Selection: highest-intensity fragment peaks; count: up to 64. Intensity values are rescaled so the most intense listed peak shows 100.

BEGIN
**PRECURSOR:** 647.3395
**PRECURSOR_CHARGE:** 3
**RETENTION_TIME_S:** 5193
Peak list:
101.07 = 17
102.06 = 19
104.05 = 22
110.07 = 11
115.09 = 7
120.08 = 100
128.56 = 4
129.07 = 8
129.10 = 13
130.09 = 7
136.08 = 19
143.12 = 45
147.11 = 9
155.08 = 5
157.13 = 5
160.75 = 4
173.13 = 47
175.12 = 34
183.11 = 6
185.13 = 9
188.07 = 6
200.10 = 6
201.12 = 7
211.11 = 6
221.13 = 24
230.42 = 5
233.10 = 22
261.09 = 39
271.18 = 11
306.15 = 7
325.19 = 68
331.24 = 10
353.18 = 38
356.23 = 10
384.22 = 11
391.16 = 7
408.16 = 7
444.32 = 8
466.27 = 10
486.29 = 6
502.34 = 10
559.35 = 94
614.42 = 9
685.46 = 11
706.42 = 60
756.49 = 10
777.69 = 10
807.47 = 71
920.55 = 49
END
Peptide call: MEVNFEQAALTFGTILR - very likely, 90%
PTMs: none
Chemical formula: C87H138N22O26S
Theoretical neutral mass: 1938.9873 Da
Share of listed intensity explained: 57%
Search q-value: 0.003
Protein: Ribosomal silencing factor RsfS (rsfS, A0AA87NNW8)
Location: 1-17
Annotation:
imm(F) 120.08
y5 559.35
y7 807.47
y6 706.42
y8 920.55
b2 261.09
y1 175.12
imm(M) 104.05
a2 233.10
imm(E) 102.06
imm(Q) 101.07
internal QAAL 384.22
y2-17 271.18
y4 502.34
internal AL 185.13
internal NFE 391.16
internal QA 200.10
internal AL-28 157.13

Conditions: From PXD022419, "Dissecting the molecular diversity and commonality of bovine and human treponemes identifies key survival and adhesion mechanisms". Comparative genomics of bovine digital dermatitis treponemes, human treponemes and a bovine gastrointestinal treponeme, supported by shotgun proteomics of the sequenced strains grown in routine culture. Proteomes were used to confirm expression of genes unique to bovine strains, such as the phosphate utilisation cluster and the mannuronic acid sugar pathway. Digested with trypsin. The instrument used was Q Exactive.